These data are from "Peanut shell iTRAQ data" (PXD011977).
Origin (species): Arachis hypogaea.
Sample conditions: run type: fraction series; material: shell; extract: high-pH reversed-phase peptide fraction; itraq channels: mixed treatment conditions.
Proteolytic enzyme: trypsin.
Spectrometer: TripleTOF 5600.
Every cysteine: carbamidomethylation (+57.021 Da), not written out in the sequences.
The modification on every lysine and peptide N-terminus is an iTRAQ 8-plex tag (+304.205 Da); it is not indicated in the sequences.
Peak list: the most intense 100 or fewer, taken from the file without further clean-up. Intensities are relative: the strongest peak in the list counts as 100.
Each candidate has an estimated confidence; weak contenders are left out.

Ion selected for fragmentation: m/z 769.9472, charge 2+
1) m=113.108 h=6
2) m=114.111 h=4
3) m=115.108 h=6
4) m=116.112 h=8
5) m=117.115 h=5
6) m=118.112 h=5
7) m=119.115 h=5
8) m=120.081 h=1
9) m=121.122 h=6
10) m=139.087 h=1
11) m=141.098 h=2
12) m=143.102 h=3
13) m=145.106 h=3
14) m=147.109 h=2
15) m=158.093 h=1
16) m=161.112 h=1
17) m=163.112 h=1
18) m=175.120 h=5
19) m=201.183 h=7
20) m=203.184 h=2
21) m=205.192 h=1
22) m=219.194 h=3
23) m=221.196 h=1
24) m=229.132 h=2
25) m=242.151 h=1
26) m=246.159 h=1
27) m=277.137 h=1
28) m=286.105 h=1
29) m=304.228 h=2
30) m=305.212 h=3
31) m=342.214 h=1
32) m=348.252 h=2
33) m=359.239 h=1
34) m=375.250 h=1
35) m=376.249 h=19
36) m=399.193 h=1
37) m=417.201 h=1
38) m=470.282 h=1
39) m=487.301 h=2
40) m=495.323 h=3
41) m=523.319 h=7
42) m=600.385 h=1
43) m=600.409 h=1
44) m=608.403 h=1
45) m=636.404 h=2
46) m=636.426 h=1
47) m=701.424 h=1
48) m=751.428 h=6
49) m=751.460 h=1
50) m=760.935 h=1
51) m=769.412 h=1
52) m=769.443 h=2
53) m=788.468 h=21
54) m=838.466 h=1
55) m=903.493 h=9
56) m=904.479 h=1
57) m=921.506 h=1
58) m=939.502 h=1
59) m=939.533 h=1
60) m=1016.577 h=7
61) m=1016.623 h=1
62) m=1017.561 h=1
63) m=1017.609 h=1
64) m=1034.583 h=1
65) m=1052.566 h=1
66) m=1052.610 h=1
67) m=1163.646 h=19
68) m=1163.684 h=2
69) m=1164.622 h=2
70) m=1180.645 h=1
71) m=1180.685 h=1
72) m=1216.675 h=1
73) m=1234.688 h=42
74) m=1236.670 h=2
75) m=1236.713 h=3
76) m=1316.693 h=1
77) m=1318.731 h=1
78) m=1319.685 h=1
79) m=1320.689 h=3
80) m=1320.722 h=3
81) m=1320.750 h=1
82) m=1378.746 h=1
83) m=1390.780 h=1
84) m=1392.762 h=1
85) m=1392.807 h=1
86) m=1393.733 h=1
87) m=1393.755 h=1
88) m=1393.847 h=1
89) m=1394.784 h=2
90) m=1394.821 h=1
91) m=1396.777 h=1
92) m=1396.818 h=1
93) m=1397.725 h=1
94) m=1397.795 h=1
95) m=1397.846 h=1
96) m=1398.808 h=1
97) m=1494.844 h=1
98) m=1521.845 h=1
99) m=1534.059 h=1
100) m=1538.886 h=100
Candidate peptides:
#1 AFIDSTIQLAR, 0.99
Modifications: only the fixed ones
Elemental formula: C62[13C]7H115N18[15N]O20
Bonds covered: 10 of 10
Ions assigned: reporter = 113.108 | reporter = 114.111 | reporter = 115.108 | reporter = 116.112 | reporter = 117.115 | reporter = 118.112 | reporter = 119.115 | reporter = 121.122 | y1-17 = 158.093 | y1 = 175.120 | y2-17 = 229.132 | y2 = 246.159 | cleaved tag = 305.212 | y3-17 = 342.214 | a1 = 348.252 | y3 = 359.239 | b1 = 376.249 | internal IDST = 417.201 | y4 = 487.301 | a2 = 495.323 | b2 = 523.319 | y5 = 600.385 | a3 = 608.403 | b3 = 636.404 | y6 = 701.424 | b4 = 751.428 | precursor-18(2+) = 760.935 | y7 = 788.468 | b5 = 838.466 | y8 = 903.493 | b6-18 = 921.506 | b6 = 939.502 | y9 = 1016.577 | b7-18 = 1034.583 | b7 = 1052.610 | y10 = 1163.646 | b8 = 1180.645 | precursor = 1538.886